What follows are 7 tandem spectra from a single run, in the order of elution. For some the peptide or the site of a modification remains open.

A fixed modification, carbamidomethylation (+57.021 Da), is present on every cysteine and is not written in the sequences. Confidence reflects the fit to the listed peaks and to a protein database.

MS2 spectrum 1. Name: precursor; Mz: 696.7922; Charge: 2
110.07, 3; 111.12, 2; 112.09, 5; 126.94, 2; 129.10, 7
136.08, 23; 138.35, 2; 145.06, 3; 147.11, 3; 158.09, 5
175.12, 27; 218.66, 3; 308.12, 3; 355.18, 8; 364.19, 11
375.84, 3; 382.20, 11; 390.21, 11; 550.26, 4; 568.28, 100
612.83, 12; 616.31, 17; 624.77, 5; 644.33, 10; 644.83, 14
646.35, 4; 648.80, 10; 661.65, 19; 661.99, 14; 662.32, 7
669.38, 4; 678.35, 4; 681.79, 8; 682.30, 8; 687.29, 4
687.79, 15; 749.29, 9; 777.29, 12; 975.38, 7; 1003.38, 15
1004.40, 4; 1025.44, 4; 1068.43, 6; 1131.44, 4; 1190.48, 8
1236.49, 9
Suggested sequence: SGYGFNEPEQSR with a sodium ion in place of a proton (+21.982 Da) (unlocalised)
Est. probability: 90%
Source protein: DBIRD complex subunit ZNF326 (ZNF326, Q5BKZ1)
Ion assignments: imm(R-NH3) at 112.09, imm(Y) at 136.08, b2 at 145.06, y1-NH3 at 158.09, y1 at 175.12, b3 at 308.12, y3 at 390.21, y5 at 616.31, y10²⁺ at 624.77, parent-H2O²⁺ at 687.79, a7 at 749.29, b7 at 777.29, a9 at 975.38, b9 at 1003.38, y9-NH3 at 1068.43, b10 at 1131.44

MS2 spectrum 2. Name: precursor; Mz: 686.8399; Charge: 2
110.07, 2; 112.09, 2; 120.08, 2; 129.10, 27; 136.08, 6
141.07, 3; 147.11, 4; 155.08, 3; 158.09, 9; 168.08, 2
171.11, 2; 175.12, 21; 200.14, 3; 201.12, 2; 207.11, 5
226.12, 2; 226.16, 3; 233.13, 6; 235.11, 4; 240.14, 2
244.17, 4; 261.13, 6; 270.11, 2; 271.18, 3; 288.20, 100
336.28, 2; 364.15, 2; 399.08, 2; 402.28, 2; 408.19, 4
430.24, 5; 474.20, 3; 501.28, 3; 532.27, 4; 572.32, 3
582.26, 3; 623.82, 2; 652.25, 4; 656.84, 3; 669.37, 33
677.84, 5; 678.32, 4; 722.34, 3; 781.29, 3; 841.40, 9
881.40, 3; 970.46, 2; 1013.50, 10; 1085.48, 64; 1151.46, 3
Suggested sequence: AYEVLKDEDLR and a sodium ion in place of a proton (+21.982 Da), position not fixed by the fragments
Est. probability: 90%
Source protein: DnaJ homolog subfamily C member 10 (DNAJC10, Q8IXB1)
Ion assignments: imm(R-NH3) at 112.09, imm(Y) at 136.08, y1-NH3 at 158.09, y1 at 175.12, a2 at 207.11, b2 at 235.11, y2-NH3 at 271.18, y2 at 288.20, b3 at 364.15, y4 at 532.27, y5-NH3 at 652.25, parent-H2O²⁺ at 677.84, parent-NH3²⁺ at 678.32, b7 at 841.40, b8 at 970.46, b9 at 1085.48

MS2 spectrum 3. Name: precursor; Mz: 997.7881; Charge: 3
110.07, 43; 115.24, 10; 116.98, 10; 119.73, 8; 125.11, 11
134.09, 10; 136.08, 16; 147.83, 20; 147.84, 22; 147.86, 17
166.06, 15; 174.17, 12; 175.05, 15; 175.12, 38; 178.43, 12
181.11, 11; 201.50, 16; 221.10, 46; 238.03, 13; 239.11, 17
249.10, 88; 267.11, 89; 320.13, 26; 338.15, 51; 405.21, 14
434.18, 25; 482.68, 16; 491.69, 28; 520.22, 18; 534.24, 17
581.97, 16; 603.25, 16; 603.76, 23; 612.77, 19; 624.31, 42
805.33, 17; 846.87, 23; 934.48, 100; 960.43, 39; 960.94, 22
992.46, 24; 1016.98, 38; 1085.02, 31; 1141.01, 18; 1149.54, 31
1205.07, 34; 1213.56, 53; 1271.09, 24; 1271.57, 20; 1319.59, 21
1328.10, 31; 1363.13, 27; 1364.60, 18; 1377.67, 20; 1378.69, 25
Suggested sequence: EHANDQQHIQVYENGGSQPNVSSQFR with a sodium ion in place of a proton (+21.982 Da); the site is not settled
Est. probability: 40%
Ion assignments: imm(H) at 110.07, imm(Y) at 136.08, y1 at 175.12, a2 at 239.11, b2-H2O at 249.10, b2 at 267.11, b3-H2O at 320.13, b3 at 338.15, b4-H2O at 434.18, y5 at 624.31, b7-H2O at 805.33, y8 at 934.48, y19²⁺ at 1085.02, b23²⁺ at 1271.57, y24²⁺ at 1363.13, y13 at 1377.67

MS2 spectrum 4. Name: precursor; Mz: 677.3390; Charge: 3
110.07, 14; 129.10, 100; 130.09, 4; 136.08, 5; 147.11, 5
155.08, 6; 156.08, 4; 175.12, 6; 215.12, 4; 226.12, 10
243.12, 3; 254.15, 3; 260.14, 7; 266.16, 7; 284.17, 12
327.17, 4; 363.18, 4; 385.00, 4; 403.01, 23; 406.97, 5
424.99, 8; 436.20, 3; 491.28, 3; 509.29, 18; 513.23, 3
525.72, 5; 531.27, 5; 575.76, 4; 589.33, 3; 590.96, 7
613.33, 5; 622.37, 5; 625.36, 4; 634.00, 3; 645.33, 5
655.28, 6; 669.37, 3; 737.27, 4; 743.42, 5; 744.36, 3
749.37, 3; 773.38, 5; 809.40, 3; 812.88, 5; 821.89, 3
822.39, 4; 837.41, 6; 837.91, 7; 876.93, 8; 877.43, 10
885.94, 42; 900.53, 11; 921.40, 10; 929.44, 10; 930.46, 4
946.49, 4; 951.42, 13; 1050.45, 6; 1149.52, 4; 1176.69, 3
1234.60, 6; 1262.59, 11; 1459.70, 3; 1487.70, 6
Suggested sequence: MKPGATGESDLAEVLPQHK, carrying a sodium ion in place of a proton (+21.982 Da) at an undetermined site
Est. probability: 40%
Ion assignments: imm(H) at 110.07, y1-H2O at 129.10, y1-NH3 at 130.09, y1 at 147.11, internal-PGA at 226.12, b2-NH3 at 243.12, b2 at 260.14, y2-H2O at 266.16, y2 at 284.17, internal-PGAT at 327.17, internal-PQH at 363.18, y4-H2O at 491.28, y4 at 509.29, internal-PGATGE at 513.23, y17³⁺ at 590.96, y5 at 622.37, y14²⁺ at 773.38, y16²⁺ at 837.41, y16²⁺ M+1 at 837.91, y17-H2O²⁺ at 876.93, y17-NH3²⁺ at 877.43, y17²⁺ at 885.94

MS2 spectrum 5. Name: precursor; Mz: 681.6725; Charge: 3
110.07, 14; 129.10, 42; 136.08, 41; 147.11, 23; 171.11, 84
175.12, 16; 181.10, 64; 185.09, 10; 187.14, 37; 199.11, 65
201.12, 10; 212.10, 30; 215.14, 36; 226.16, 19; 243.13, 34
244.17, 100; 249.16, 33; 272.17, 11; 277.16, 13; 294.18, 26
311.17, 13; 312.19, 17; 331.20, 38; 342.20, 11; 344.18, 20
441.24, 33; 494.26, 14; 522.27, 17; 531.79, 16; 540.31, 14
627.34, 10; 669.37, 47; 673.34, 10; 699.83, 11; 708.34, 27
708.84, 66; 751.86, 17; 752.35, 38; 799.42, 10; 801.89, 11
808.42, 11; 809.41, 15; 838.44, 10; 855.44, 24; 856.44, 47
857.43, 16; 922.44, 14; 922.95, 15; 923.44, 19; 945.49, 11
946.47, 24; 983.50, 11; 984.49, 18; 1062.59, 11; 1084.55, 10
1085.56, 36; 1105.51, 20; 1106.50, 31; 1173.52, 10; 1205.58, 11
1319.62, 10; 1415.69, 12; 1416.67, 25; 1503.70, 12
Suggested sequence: PTLEVSPNVCHSNIYSPK at M+1
Est. probability: 90%
Theoretical neutral mass: 2040.9939 Da; Residues whose order the peaks leave open: P1-T2, P7-N8, S12-I14
Ion assignments: imm(H) at 110.07, y1-H2O at 129.10, imm(Y) at 136.08, y1 at 147.11, a2 at 171.11, b2-H2O at 181.10, internal-SP at 185.09, internal-TL-CO at 187.14, b2 at 199.11, internal-PN at 212.10, internal-TL at 215.14, y2-H2O at 226.16, internal-LE at 243.13, y2 at 244.17, internal-IY-CO at 249.16, internal-IY at 277.16, b3-H2O at 294.18, internal-PNV at 311.17, b3 at 312.19, y3 at 331.20, internal-LEV at 342.20, internal-TLE at 344.18, b4 at 441.24, y4 at 494.26, b5 at 540.31, b6 at 627.34, y12-NH3²⁺ at 699.83, y12²⁺ at 708.34, y12²⁺ M+1 at 708.84, y13²⁺ at 751.86, y7 at 808.42, b8 at 838.44, y8 at 945.49, y9 at 1105.51, y12 at 1415.69

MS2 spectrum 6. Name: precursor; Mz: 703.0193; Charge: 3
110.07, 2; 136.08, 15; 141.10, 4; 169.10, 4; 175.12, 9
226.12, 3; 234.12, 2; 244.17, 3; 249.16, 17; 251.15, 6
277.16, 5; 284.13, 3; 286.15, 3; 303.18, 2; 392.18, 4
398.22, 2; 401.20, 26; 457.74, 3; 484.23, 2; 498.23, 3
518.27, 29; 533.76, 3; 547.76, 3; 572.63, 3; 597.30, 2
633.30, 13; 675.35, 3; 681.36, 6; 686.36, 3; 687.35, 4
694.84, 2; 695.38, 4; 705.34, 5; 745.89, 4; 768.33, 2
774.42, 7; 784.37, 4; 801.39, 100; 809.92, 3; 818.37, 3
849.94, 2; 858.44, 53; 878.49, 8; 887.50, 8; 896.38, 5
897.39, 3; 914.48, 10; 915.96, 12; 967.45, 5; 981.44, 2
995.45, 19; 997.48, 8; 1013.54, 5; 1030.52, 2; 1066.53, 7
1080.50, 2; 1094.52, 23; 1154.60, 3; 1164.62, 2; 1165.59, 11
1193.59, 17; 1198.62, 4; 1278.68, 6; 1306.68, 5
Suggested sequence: IYDPQEGAVVVLPADSQQR with a sodium ion in place of a proton (+21.982 Da); the site is not settled
Est. probability: 90%
Source protein: Testis-expressed protein 10 (TEX10, Q9NXF1)
Ion assignments: imm(Y) at 136.08, internal-PA-CO at 141.10, internal-PA at 169.10, y1 at 175.12, internal-PQ at 226.12, a2 at 249.16, b2 at 277.16, internal-PAD at 284.13, y2-NH3 at 286.15, y2 at 303.18, b3 at 392.18, y7²⁺ at 401.20, y8²⁺ at 457.74, y4 at 518.27, y16³⁺ at 572.63, y5 at 633.30, y14²⁺ at 745.89, b6 at 768.33, y7-NH3 at 784.37, y7 at 801.39, y15²⁺ at 809.92, y16²⁺ at 858.44, b8 at 896.38, y8 at 914.48, y17²⁺ at 915.96, a9 at 967.45, b9 at 995.45, y9 at 1013.54, a10 at 1066.53, b10 at 1094.52, a11 at 1165.59, b11 at 1193.59, a12 at 1278.68, b12 at 1306.68

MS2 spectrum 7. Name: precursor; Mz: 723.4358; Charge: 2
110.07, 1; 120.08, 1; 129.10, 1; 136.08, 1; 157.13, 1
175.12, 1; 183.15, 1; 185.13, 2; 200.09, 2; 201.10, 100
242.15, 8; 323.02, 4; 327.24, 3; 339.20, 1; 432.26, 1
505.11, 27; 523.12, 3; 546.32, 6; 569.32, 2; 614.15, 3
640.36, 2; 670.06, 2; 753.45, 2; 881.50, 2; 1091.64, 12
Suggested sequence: LAGLPLQLAHLGSR
Est. probability: 99%
Theoretical neutral mass: 1444.8514 Da; Mass error: +3.9 ppm; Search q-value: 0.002; Source protein: Testis-expressed protein 10 (TEX10, Q9NXF1); Residues whose order the peaks leave open: L1-A2, P5-L6, L11-S13
Ion assignments: imm(H) at 110.07, a2 at 157.13, y1 at 175.12, b2 at 185.13, b3 at 242.15, internal-PLQ at 339.20, y4 at 432.26, y10²⁺ at 546.32, y5 at 569.32, y6 at 640.36, y7 at 753.45, y8 at 881.50, y10 at 1091.64

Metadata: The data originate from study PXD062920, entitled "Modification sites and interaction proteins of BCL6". Sample species: Homo sapiens. The study maps post-translational modification sites of the transcriptional repressor BCL6 and identifies its interacting proteins. BCL6 immunocomplexes were separated by gel, and the BCL6 band was excised and analysed by mass spectrometry. The sample was digested using trypsin. Setup: Orbitrap Fusion Lumos, HCD.